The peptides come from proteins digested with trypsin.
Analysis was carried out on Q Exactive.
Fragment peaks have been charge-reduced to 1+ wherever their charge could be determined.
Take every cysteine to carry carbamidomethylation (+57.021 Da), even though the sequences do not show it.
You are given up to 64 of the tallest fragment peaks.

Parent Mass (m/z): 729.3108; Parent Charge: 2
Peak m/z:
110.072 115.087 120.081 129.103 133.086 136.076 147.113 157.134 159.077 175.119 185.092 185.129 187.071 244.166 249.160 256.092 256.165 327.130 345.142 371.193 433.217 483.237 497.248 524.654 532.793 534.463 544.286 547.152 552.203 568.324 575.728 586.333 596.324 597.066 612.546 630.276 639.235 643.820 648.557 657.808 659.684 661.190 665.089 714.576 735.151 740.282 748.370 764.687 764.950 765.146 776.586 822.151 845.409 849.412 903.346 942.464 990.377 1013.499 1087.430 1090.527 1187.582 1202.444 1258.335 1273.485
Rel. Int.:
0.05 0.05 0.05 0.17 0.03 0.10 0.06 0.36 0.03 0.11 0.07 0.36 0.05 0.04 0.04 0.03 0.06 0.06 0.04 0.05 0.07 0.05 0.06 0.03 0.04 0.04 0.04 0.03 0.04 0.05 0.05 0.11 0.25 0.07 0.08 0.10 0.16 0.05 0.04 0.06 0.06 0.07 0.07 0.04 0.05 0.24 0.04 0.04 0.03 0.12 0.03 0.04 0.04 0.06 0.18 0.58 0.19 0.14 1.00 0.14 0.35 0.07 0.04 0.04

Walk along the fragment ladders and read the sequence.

Charge 2+ and m/z 729.3108 put the neutral mass of the precursor at 1456.607 Da.

y ladder, read from the C-terminal end, beginning with water plus a proton (19.018):
y1 175.119: +156.101 = R
y ion 552.203: +377.084 = a gap that this step does not resolve
y ion 639.235: +87.032 = S
y ion 740.282: +101.047 = T
y ion 903.346: +163.064 = Y
y ion 990.377: +87.031 = S
y ion 1087.430: +97.053 = P
y ion 1273.485: +186.055 = a gap that may be A + D, or E + G (this step gives no order)
Intact peptide (MH+) less the final y ion: 184.13 = a gap that may be A + L/I (this step gives no order)

Stepping through the b ions from the N-terminus, beginning from a proton (1.007):
b2 185.129: +184.122 = a gap that may be A + L/I (this step gives no order)
b3 256.165: +71.036 = A
b4 371.193: +115.028 = D

The steps fix [gap 184.122]ADPSYTS[gap 377.084]R, where a mass stands for residues that they leave open.

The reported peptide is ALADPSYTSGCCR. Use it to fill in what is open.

AL accounts for the 184.122 gap (calc. 184.121).
GC[+57.0215]C[+57.0215] accounts for the 377.084 gap (calc. 377.083).
Total: 1456.607 Da calculated, 1456.607 Da from the precursor.

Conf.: 0.99
Fragment assignments: y9 1087.430 | a2 157.134 | b2 185.129 | y6 740.282 | y8 990.377 | y7 903.346 | y5 639.235 | y1 175.119 | immonium Y 136.076 | internal PS 185.092 | b3 256.165 | b4 371.193 | internal AD 187.071 | y4 552.203 | y11 1273.485 | internal AD-CO 159.077